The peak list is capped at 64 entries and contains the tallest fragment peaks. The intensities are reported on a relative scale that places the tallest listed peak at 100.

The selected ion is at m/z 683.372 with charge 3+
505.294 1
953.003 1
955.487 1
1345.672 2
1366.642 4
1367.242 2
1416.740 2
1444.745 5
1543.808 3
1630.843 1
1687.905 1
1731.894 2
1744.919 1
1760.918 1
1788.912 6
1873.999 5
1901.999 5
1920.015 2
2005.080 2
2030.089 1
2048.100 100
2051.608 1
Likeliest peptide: GRFYAFGRVFSGVVSTGLK
Estimated confidence: 99%
Modified residues: none | Chemical formula: C96H146N26O24 | Theoretical neutral mass: 2047.1003 Da | Bonds covered: 9 of 18 | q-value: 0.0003 | Taxon: Mus musculus | Residues the ladder does not order: G1-F3, Y4-R8, V9-G12
Labelled peaks: 505.294 (y5) | 1687.905 (y16) | 955.487 (b8) | 1345.672 (b12) | 1444.745 (b13) | 1543.808 (b14) | 1630.843 (b15) | 1731.894 (b16) | 1788.912 (b17) | 1901.999 (b18) | 1416.740 (a13) | 1760.918 (a17) | 1873.999 (a18) | 2048.100 (parent)

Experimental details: Source organism: Mus musculus. Proximity-biotinylated lysates (1 mg) digested with LysC/trypsin; biotinylated peptides enriched with anti-biotin antibody beads; C18 Stage tips; nanoElute C18 90 min gradient; timsTOF Pro positive mode PASEF. The peptides come from proteins digested with trypsin. The mass spectrometer used for acquisition was timsTOF Pro. Fragments with a clear isotope pattern were recalculated as singly charged ions.